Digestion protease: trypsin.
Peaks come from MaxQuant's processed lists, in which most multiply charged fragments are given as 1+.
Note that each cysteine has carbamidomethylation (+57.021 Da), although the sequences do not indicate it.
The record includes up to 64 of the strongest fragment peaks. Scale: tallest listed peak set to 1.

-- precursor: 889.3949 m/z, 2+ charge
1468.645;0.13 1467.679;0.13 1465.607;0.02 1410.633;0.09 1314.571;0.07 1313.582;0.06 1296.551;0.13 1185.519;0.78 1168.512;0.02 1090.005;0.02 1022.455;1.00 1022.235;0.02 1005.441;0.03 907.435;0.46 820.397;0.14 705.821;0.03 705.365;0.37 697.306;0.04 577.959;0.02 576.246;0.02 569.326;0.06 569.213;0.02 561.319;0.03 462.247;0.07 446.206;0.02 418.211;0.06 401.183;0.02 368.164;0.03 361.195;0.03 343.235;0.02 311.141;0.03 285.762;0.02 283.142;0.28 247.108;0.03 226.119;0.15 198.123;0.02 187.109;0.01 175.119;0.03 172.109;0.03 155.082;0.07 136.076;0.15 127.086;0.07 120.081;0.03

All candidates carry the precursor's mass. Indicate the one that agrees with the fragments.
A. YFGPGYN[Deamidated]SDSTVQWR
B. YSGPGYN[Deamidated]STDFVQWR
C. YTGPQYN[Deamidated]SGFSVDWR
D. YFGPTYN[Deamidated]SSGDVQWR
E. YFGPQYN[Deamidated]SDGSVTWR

It is E, YFGPQYN[Deamidated]SDGSVTWR.

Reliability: 0.99
Peak annotations:
175.119 y1
361.195 y2
462.247 y3
561.319 y4
705.365 y6
820.397 y7
907.435 y8
1022.455 y9
1185.519 y10
1313.582 y11
1410.633 y12
705.821 y12^2
311.141 b2
368.164 b3
1005.441 y9-NH3
1296.551 y11-NH3
697.306 y12-NH3^2
576.246 b5-NH3
283.142 a2
127.086 int. GP-CO
155.082 int. GP
187.109 int. SV
198.123 int. PQ-CO
226.119 int. PQ
446.206 int. GPQY
120.081 immonium F
136.076 immonium Y